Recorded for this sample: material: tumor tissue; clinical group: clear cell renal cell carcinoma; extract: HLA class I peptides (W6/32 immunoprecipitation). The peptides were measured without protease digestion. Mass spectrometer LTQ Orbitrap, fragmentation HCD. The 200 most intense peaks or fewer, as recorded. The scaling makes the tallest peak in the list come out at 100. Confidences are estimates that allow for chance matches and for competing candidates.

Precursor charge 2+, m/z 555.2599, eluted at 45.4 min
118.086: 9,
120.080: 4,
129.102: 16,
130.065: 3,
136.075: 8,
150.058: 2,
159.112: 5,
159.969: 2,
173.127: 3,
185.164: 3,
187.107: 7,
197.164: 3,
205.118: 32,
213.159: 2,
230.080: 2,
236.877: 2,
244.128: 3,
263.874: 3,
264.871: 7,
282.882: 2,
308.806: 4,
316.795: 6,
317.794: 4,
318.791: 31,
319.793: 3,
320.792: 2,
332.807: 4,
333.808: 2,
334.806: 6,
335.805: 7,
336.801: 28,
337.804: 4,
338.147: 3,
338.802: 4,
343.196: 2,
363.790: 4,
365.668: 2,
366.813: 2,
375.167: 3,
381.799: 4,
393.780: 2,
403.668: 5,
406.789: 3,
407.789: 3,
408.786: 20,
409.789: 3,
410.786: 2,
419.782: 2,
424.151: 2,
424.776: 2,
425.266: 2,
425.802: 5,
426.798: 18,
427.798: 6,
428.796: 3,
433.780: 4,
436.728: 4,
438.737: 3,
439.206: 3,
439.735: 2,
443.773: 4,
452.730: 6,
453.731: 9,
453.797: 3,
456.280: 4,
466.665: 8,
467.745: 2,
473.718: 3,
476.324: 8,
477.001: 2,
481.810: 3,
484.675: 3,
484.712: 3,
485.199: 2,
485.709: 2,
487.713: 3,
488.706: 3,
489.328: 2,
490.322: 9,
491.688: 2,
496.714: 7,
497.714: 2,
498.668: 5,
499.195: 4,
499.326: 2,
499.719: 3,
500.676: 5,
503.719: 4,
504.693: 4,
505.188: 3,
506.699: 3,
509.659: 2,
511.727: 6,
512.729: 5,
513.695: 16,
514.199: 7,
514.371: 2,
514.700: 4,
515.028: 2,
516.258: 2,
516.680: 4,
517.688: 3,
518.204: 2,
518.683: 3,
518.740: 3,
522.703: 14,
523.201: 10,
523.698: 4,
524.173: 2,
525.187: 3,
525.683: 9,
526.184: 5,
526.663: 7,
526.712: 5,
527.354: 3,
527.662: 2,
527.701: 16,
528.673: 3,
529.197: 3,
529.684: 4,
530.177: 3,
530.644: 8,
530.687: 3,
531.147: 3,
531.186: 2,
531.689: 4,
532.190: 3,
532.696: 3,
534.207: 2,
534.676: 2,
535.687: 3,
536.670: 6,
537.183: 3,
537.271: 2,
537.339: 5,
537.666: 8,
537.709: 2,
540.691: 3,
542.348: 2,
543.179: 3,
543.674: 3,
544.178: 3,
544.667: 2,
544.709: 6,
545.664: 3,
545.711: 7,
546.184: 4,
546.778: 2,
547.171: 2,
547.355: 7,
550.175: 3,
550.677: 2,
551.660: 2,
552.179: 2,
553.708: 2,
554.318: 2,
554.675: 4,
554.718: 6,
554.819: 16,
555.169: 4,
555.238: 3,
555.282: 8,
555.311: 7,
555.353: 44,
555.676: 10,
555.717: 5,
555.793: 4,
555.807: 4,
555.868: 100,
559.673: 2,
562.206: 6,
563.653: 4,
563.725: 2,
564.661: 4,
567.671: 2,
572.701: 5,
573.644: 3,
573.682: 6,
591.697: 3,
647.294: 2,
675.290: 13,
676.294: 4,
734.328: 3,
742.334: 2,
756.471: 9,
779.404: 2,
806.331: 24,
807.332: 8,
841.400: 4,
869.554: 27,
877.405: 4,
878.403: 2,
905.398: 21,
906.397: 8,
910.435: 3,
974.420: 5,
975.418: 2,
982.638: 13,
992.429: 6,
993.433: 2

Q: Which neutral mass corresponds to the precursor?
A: The neutral mass is 1108.505 Da, from (m/z − 1.00728) × 2.

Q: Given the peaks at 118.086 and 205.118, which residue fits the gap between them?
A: Gap of 87.032 observed, consistent with residue mass 87.032 for serine (S).

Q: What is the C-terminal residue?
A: Valine, i.e. V.

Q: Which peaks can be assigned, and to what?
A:
118.086,y1
136.075,immonium Y
187.107,y2-H2O
205.118,y2
338.147,b5++
403.668,b6++
487.713,b8-H2O++
496.714,b8++
562.206,b4
647.294,a5
675.290,b5
676.294,b5 isotope
742.334,b6-CH4SO
806.331,b6
807.332,b6 isotope
841.400,b7-CH4SO
877.405,a7
878.403,a7 isotope
905.398,b7
906.397,b7 isotope
974.420,b8-H2O
975.418,b8-H2O isotope
992.429,b8
993.433,b8 isotope

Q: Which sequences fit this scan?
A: YM(+15.99)NHIMVSV [98%]
Another precursor seems to contribute: KIINQRLIL, 2+, precursor 555.87. Ions: y4 514.371, y6 756.471, y7 869.554, y8 982.638